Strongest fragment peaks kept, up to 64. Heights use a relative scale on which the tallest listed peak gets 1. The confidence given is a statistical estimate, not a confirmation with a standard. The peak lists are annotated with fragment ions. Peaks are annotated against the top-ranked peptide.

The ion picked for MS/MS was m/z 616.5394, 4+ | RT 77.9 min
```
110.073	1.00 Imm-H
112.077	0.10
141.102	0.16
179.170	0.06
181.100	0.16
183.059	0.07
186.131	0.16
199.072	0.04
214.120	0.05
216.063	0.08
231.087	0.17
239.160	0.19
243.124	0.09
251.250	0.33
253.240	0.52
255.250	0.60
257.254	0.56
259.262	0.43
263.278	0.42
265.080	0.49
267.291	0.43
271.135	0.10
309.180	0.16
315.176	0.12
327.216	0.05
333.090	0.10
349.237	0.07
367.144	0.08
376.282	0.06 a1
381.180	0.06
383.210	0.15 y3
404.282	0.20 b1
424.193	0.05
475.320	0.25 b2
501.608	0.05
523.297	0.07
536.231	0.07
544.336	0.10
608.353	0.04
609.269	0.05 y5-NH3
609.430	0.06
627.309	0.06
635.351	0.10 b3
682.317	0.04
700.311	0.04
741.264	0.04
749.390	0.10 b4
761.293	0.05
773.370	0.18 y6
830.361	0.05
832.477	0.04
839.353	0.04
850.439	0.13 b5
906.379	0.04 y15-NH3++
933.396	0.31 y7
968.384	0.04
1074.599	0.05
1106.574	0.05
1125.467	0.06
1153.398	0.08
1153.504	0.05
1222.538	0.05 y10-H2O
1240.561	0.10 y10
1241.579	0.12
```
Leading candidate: [TMTpro]-VAC[Carbamidomethyl]NTC[Carbamidomethyl]NVVAHC[Carbamidomethyl]FENAHR, 0.99
PTMs: a TMTpro tag on the N-terminus, carbamidomethylation on C3, carbamidomethylation on C6 and carbamidomethylation on C12 | Molecular formula: C95[13C]7H160N32[15N]2O31S3 | Calculated monoisotopic mass: 2462.1326 Da | Matched intensity: 28% | Bonds covered: 9 of 17 | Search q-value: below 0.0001 | Order not shown by the fragments: C6-V8, V9-H11, F13-N15, A16-R18

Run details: The sample originates from Cricetulus griseus. The sample: run type: fraction series; strain: CHO-K1 GS; material: cells; extract: tryptic peptides, high pH reversed-phase fraction; fraction: fraction 3. The protease here was trypsin. Spectra from timsTOF Pro.